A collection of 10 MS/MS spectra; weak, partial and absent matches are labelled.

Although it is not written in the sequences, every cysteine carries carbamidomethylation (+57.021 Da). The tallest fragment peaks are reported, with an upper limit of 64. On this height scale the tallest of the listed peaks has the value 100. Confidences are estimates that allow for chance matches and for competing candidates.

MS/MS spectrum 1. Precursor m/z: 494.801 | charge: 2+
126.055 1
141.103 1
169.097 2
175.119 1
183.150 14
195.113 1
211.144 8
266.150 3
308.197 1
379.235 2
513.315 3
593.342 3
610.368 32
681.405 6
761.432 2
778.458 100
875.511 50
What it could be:
- LPPAPPLQR [0.99]
Modified residues: none | Bonds covered: 6 of 8 | Observed mass: 987.587 Da | Stretches of unproven order: P6-Q8
Annotated peaks: 778.458 is y_7, 875.511 is y_8, 610.368 is y_5, 183.150 is a_2, 211.144 is b_2, 681.405 is y_6, 593.342 is y_5-NH3, 513.315 is y_4, 266.150 is PPA internal, 169.097 is PA internal, 761.432 is y_7-NH3, 379.235 is b_4, 308.197 is b_3, 141.103 is PA-CO internal, 175.119 is y_1, 195.113 is PP internal

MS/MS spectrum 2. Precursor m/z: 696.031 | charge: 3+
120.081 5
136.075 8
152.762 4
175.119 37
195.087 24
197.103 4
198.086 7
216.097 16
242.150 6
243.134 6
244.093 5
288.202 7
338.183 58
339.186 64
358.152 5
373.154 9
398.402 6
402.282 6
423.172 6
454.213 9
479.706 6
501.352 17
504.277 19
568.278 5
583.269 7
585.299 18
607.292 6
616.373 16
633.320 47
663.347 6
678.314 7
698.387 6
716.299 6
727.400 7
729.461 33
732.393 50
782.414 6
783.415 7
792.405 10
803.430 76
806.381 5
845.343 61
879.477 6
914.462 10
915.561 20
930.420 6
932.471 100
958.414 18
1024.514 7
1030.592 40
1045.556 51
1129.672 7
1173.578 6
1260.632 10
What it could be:
- QLNQTLQSQLEAVEETVR [0.99]
Modified residues: none | Bonds covered: 11 of 17 | Observed mass: 2085.071 Da | Stretches of unproven order: Q1-L2, N3-T5, S8-Q9, E15-V17
Annotated peaks: 932.471 is y_8, 803.430 is y_7, 338.183 is b_3-H2O, 1045.556 is y_9, 732.393 is y_6, 633.320 is y_5, 175.119 is y_1, 504.277 is y_4, 585.299 is b_5, 216.097 is QS internal, 1260.632 is y_11, 914.462 is y_8-H2O, 198.086 is QS-H2O internal, 1024.514 is b_9-NH3, 243.134 is LE internal, 698.387 is b_6, 242.150 is b_2, 568.278 is b_5-NH3

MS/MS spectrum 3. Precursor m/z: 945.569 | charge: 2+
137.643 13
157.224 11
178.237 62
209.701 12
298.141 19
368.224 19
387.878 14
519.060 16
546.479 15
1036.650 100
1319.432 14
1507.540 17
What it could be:
- DTVLAAGILPPLLEILNK [0.30]
- DTVLAAGILPPLLELLNK [0.30]
- other [0.40]
I/L variants: identical fragment masses.
Observed mass: 1889.123 Da
Annotated peaks, taking the likeliest candidate: 1036.650 is y_9, 298.141 is b_3-H2O

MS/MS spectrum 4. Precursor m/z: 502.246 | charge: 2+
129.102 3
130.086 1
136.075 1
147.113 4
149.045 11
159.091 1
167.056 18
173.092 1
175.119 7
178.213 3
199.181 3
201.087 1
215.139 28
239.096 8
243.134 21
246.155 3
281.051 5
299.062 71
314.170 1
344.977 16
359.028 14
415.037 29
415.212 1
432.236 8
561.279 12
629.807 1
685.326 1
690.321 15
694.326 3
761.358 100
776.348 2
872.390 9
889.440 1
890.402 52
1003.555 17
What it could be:
- LEAEEWAR [0.50]
- IEAEEWAR [0.50]
I/L variants: identical fragment masses.
Observed mass: 1002.477 Da
Annotated peaks, taking the likeliest candidate: 761.358 is y_6, 890.402 is y_7, 215.139 is a_2, 243.134 is b_2, 690.321 is y_5, 561.279 is y_4, 872.390 is y_7-H2O, 432.236 is y_3, 175.119 is y_1, 246.155 is y_2, 314.170 is b_3, 173.092 is EA-CO internal, 201.087 is EA internal, 415.212 is y_3-NH3, 159.091 is imm. W

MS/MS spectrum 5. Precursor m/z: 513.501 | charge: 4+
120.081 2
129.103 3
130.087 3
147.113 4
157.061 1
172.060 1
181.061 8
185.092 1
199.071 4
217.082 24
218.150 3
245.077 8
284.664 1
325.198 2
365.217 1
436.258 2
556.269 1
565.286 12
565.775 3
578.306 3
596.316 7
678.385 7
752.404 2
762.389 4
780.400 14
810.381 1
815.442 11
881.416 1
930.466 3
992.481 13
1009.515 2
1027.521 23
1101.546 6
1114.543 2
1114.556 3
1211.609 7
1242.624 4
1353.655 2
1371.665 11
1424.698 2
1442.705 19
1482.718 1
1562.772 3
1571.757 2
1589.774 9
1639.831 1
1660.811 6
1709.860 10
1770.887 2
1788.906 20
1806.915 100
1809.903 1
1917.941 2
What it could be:
- DEPARPSSPSPDHIEAFAK [0.99]
Modified residues: none | Bonds covered: 13 of 18 | Observed mass: 2049.975 Da | Stretches of unproven order: D1-E2, A4-R5, P6-S8, I14-E15
Annotated peaks: 1806.915 is y_17, 217.082 is a_2, 1027.521 is y_9, 1788.906 is y_17-H2O, 815.442 is y_7, 1709.860 is y_16, 245.077 is b_2, 678.385 is y_6, 1211.609 is y_11, 596.316 is PARPSS internal, 147.113 is y_1, 129.103 is y_1-H2O, 930.466 is y_8, 1114.556 is y_10, 130.087 is y_1-NH3, 218.150 is y_2, 120.081 is imm. F, 1009.515 is y_9-H2O, 436.258 is y_4, 325.198 is PAR internal, 1917.941 is y_18-H2O, 1482.718 is y_14, 365.217 is y_3, 185.092 is PS internal

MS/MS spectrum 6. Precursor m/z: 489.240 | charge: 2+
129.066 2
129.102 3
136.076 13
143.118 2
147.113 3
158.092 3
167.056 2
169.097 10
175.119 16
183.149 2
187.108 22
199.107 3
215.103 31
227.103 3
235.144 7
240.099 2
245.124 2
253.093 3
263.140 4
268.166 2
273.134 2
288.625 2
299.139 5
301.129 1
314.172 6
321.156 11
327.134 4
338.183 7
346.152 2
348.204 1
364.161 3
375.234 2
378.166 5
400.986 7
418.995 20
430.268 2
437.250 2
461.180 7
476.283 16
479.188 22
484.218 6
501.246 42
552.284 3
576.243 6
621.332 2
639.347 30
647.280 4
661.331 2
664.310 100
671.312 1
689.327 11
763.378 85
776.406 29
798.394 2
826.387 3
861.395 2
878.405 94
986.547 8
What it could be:
- VDVYYYR [0.99]
Modified residues: none | Bonds covered: 6 of 6 | Observed mass: 976.465 Da | Stretches of unproven order: none
Annotated peaks: 664.310 is y_4, 878.405 is y_6, 763.378 is y_5, 501.246 is y_3, 215.103 is b_2, 187.108 is a_2, 175.119 is y_1, 136.076 is imm. Y, 321.156 is y_2-NH3, 338.183 is y_2, 235.144 is VY-CO internal, 314.172 is b_3, 484.218 is y_3-NH3, 299.139 is YY-CO internal, 378.166 is DVY internal, 327.134 is YY internal, 647.280 is y_4-NH3, 263.140 is VY internal, 158.092 is y_1-NH3

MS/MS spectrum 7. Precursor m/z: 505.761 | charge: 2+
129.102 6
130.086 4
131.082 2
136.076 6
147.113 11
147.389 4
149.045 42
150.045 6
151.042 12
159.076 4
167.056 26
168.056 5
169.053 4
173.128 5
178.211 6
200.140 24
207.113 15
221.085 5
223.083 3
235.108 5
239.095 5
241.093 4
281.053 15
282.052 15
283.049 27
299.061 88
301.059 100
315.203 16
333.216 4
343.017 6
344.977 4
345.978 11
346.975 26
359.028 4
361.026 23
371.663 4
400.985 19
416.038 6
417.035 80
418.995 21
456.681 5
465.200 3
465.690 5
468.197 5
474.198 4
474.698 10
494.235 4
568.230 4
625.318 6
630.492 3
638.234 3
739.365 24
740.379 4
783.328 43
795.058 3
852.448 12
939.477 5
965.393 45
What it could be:
- ASINYEVSK [0.90]
Modified residues: none | Bonds covered: 6 of 8 | Observed mass: 1009.507 Da | Stretches of unproven order: Y5-E6, V7-S8
Annotated peaks: 739.365 is y_6, 315.203 is y_3-H2O, 852.448 is y_7, 147.113 is y_1, 625.318 is y_5, 129.102 is y_1-H2O, 136.076 is imm. Y, 939.477 is y_8, 159.076 is b_2, 333.216 is y_3, 130.086 is y_1-NH3, 131.082 is a_2

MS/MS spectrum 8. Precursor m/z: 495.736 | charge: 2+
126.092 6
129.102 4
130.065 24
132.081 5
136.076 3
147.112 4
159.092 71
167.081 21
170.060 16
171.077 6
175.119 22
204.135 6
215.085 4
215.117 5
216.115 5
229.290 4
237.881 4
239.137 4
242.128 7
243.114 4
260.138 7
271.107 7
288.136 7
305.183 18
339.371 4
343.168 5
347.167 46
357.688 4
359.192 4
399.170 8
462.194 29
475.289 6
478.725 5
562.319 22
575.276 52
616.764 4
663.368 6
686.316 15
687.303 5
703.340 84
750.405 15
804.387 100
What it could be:
- WTQLDGDR [0.99]
Modified residues: none | Bonds covered: 6 of 7 | Observed mass: 989.457 Da | Stretches of unproven order: G6-D7
Annotated peaks: 804.387 is y_7, 703.340 is y_6, 159.092 is imm. W, 575.276 is y_5, 347.167 is y_3, 462.194 is y_4, 175.119 is y_1, 686.316 is y_6-NH3, 399.170 is b_3-NH3, 288.136 is b_2, 260.138 is a_2, 343.168 is y_6-H2O++

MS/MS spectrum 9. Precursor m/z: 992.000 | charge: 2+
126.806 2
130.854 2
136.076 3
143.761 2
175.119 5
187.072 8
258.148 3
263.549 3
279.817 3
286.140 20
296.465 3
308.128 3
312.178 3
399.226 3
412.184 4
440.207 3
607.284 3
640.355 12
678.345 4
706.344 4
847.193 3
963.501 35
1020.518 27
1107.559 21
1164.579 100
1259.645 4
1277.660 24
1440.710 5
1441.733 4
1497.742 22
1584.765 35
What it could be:
- GEVLSGYIGSGPPEGTGIHR [0.99]
Modified residues: none | Bonds covered: 12 of 19 | Observed mass: 1981.985 Da | Stretches of unproven order: G1-E2, S10-G11, P12-E14, G15-I18
Annotated peaks: 1164.579 is y_12, 963.501 is y_9, 1584.765 is y_16, 1277.660 is y_13, 1497.742 is y_15, 1107.559 is y_11, 286.140 is b_3, 640.355 is y_6, 187.072 is b_2, 1440.710 is y_14, 175.119 is y_1, 678.345 is a_7, 706.344 is b_7, 1259.645 is y_13-H2O, 258.148 is a_3, 136.076 is imm. Y, 312.178 is y_2, 399.226 is b_4

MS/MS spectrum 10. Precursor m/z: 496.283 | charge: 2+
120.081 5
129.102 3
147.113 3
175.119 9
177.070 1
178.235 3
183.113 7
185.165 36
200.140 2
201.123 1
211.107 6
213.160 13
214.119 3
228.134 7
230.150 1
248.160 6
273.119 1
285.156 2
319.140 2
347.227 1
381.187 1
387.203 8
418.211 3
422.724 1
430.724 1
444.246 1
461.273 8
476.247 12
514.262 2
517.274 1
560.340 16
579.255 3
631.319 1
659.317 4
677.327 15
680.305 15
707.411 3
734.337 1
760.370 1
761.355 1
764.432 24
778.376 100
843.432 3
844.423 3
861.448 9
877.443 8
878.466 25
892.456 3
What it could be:
- LNGFVNVTK [0.99]
Modified residues: none | Bonds covered: 8 of 8 | Observed mass: 990.551 Da | Stretches of unproven order: none
Annotated peaks: 878.466 is y_8, 764.432 is y_7, 560.340 is y_5, 861.448 is y_8-NH3, 461.273 is y_4, 228.134 is b_2, 211.107 is b_2-NH3, 248.160 is y_2, 120.081 is imm. F, 147.113 is y_1, 418.211 is NGFV internal, 707.411 is y_6, 129.102 is y_1-H2O, 285.156 is b_3, 200.140 is a_2, 319.140 is NGF internal, 514.262 is b_5-NH3, 444.246 is y_4-NH3, 347.227 is y_3, 230.150 is y_2-H2O

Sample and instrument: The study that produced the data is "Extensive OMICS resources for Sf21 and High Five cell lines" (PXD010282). Species in the dataset: Spodoptera frugiperda and Trichoplusia ni. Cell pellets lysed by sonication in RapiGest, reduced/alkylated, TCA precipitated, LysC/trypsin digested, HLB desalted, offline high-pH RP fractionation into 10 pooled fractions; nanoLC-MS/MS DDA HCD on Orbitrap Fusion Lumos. For digestion, trypsin was used. Charge deconvolution was applied to those fragments whose charge was readable.